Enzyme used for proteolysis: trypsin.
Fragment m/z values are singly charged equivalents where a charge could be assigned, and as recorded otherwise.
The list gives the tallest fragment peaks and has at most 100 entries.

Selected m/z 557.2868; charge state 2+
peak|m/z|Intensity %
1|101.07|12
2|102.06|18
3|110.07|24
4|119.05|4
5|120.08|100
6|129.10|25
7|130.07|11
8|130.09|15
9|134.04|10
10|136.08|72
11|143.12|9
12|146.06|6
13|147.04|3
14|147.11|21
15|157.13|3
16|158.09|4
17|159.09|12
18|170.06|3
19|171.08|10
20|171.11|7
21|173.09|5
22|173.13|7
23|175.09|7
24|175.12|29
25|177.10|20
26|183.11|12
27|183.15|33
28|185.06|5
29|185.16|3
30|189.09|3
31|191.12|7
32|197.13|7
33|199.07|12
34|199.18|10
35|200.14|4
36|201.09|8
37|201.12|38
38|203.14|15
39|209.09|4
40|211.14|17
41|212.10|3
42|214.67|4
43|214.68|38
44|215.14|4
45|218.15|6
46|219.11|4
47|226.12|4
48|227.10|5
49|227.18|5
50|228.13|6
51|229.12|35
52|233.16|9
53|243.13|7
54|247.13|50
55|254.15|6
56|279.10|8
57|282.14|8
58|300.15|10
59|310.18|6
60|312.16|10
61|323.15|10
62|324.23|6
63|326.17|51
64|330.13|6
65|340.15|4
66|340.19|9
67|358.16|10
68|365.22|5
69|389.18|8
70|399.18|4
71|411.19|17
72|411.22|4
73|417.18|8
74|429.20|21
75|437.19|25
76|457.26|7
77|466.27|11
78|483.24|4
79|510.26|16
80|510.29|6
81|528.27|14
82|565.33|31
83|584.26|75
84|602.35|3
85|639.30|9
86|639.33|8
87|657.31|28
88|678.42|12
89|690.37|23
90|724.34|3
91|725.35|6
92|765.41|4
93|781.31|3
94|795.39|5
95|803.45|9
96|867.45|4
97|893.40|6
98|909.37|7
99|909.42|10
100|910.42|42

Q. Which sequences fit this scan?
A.
1. EAVEVEPILD (prob. 99%)

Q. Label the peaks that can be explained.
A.
102.06 → a1
134.04 → y1
173.09 → a2
201.09 → b2
229.12 → y2-H2O
247.13 → y2
282.14 → b3-H2O
300.15 → b3
411.19 → b4-H2O
429.20 → b4
457.26 → y4
510.26 → b5-H2O
528.27 → b5
639.30 → b6-H2O
657.31 → b6
867.45 → b8

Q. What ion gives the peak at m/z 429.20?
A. m/z 429.20 is due to b4, that is, the first 4 residues (EAVE), charge 1+.

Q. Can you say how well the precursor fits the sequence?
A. -1.0 ppm, based on a calculated m/z of 557.2873.

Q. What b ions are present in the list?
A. b2, b3, b4, b5, b6 and b8.